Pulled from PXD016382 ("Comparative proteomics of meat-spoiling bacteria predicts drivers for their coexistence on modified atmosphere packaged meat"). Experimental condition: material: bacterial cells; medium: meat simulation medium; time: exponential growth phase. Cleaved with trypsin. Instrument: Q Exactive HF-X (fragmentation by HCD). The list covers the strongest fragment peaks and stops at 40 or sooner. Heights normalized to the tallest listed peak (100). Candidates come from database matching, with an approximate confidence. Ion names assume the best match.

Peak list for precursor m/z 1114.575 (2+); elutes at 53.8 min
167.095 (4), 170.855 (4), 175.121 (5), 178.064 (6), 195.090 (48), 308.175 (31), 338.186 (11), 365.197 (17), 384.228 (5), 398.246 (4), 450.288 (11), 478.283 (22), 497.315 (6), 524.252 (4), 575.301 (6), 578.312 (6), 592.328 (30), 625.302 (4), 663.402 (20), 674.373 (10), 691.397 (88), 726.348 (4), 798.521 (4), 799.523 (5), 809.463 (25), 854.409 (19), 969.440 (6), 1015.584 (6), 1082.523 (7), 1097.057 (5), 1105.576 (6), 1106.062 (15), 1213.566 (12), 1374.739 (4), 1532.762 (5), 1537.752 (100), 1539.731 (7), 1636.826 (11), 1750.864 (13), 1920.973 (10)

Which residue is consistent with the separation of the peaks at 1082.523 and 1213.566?
gap=131.043; residue=methionine (M); residue mass=131.040

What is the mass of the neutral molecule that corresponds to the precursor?
Mass (neutral) 2227.135 Da, computed as (m/z − 1.00728) × 2.

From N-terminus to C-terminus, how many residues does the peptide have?
It has 20 residues.

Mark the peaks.
175.121 y_1 +R, 338.186 y_2 +Y, 524.252 y_4 +GE, 625.302 y_5 +T, 726.348 y_6 +T, 854.409 y_7 +Q, 969.440 y_8 +D, 1082.523 y_9 +L, 1213.566 y_10 +M, 1537.752 y_13 +PNI, 1636.826 y_14 +V, 1750.864 y_15 +N, 1920.973 y_17 +GL, 195.090 b_2 +GH, 308.175 b_3 +I, 365.197 b_4 +G, 478.283 b_5 +L, 592.328 b_6 +N, 691.397 b_7 +V, 1015.584 b_10 +PNI, 1374.739 b_13 +MLD, 575.301 b_6-NH3, 674.373 b_7-NH3, 167.095 a_2, 450.288 a_5, 663.402 a_7, 1105.576 precursor-H2O²⁺, 1106.062 precursor-NH3²⁺, 384.228 int GLNV, 398.246 int IGLN

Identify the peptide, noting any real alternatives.
GHIGLNVPNIMLDQTTGEYR, probability 99%